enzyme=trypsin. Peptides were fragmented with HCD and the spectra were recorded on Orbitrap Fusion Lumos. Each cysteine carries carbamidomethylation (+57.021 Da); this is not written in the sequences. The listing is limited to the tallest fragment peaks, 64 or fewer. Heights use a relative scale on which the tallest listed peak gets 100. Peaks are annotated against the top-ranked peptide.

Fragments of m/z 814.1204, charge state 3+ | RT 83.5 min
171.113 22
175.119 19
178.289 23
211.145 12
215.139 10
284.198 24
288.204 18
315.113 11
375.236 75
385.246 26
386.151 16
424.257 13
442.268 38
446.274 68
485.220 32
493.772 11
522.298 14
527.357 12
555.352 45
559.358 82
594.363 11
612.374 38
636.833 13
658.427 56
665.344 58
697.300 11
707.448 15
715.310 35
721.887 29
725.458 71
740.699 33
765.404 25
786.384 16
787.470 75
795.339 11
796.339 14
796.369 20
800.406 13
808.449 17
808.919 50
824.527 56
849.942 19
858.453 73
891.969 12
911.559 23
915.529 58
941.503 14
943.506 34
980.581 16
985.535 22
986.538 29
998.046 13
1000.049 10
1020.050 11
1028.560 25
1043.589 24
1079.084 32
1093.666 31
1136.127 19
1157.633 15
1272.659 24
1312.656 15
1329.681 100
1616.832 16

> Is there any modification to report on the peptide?
Yes: deamidation on N14.

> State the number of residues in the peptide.
Length: 24 residues.

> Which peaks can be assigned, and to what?
175.119 [y1 +R], 288.204 [y2 +L], 375.236 [y3 +S], 446.274 [y4 +A], 559.358 [y5 +L], 658.427 [y6 +V], 787.470 [y7 +E], 915.529 [y8 +Q], 1043.589 [y9 +Q], 522.298 [y9^2], 1157.633 [y10 +N], 1272.659 [y11 +N[Deamidated]], 636.833 [y11^2], 1329.681 [y12 +G], 665.344 [y12^2], 721.887 [y13^2 +I], 765.404 [y14^2 +S], 1616.832 [y15 +S], 808.919 [y15^2], 858.453 [y16^2 +V], 943.506 [y18^2 +GI], 1000.049 [y19^2 +L], 1028.560 [y20^2 +G], 1079.084 [y21^2 +T], 171.113 [b2 +AV], 284.198 [b3 +I], 385.246 [b4 +T], 442.268 [b5 +G], 555.352 [b6 +L], 612.374 [b7 +G], 725.458 [b8 +I], 824.527 [b9 +V], 911.559 [b10 +S], 1312.656 [y12-NH3], 800.406 [y15-NH3^2], 849.942 [y16-NH3^2], 1020.050 [y20-NH3^2], 424.257 [b5-H2O], 594.363 [b7-H2O], 707.448 [b8-H2O], 980.581 [b11-H2O], 1093.666 [b12-H2O], 527.357 [a6], 808.449 [precursor-NH3^3], 215.139 [int(IT)]

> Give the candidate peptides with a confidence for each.
AVITGLGIVSSIGN[Deamidated]NQQEVLASLR (0.90); or AVITGLGIVSSIGNN[Deamidated]QQEVLASLR (0.10)

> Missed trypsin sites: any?
None.

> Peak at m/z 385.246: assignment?
Peak at m/z 385.246, assigned b4: the first 4 residues (AVIT), charge 1+.